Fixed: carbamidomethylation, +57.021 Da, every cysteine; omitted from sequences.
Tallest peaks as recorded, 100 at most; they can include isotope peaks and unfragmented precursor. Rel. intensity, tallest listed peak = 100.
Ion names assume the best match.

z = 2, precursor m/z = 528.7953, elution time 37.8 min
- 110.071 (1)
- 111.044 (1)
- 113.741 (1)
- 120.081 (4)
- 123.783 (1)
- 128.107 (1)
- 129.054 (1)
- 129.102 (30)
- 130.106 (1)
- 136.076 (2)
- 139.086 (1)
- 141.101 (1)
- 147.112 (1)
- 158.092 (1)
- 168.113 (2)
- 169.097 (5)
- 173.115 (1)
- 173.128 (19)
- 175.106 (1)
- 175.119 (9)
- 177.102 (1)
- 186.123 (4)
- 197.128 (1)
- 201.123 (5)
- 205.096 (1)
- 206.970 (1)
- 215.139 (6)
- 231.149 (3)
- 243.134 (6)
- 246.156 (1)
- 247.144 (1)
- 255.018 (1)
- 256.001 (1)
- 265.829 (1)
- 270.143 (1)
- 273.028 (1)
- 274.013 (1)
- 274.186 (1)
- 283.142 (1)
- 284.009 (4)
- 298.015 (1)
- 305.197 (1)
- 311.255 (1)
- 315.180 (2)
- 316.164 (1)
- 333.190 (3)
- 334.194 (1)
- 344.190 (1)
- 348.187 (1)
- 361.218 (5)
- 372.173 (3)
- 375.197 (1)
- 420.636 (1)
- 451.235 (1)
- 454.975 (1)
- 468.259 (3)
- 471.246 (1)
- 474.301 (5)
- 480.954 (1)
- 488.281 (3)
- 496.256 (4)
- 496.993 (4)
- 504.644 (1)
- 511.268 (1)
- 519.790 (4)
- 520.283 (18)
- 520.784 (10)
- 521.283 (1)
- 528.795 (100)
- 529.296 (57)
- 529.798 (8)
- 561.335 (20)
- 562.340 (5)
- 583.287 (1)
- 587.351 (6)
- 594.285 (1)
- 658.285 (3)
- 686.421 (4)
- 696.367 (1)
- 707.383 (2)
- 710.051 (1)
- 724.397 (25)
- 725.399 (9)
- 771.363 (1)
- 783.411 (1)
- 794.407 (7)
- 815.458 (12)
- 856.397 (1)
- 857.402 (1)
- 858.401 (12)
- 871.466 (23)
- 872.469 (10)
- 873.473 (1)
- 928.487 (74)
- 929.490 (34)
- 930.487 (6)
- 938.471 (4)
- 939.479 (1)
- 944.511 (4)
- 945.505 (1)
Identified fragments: 120.081 -> imm F, 136.076 -> imm Y, 158.092 -> y1-NH3, 168.113 -> b2-H2O, 169.097 -> b2-NH3, 175.119 -> y1, 177.102 -> GF-CO internal, 186.123 -> b2, 205.096 -> GF internal, 274.186 -> y2, 283.142 -> b5-H2O^2, 305.197 -> a3, 315.180 -> b3-H2O, 316.164 -> b3-NH3, 333.190 -> b3, 334.194 -> b3+i, 344.190 -> y3-NH3, 361.218 -> y3, 468.259 -> a4, 474.301 -> y4, 496.256 -> b4, 519.790 -> prec-H2O^2, 520.283 -> prec-NH3^2, 520.784 -> prec-NH3^2+i, 521.283 -> prec-NH3^2+2i, 528.795 -> prec^2, 529.296 -> prec^2+i, 529.798 -> prec^2+2i, 561.335 -> y5, 562.340 -> y5+i, 583.287 -> b5, 696.367 -> b6, 724.397 -> y6, 725.399 -> y6+i, 783.411 -> b7, 871.466 -> y7, 872.469 -> y7+i, 873.473 -> y7+2i, 928.487 -> y8, 929.490 -> y8+i, 930.487 -> y8+2i
Top hit: KGFYSLSVR
Probability: 99%
Modifications: none; Calculated mass: 1055.5764 Da; Precursor error: -0.3 ppm; Intensity explained: 73%; Bond coverage: 8 of 8; Source protein: Src-like-adapter (SLA, Q13239); Protein positions: 117-125; Protein's organism: Homo sapiens; Neutral mass: 1055.576 Da; Order taken from the database: none
Likely co-fragmented peptide: SISLM[+15.9949]YGGSK (2+, m/z 529.76): 147.112 -> y1, 201.123 -> b2, 348.187 -> y4, 658.285 -> y6, 771.363 -> y7, 858.401 -> y8

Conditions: Organism: Homo sapiens. The proteins were cleaved with trypsin. Spectra were acquired by HCD fragmentation.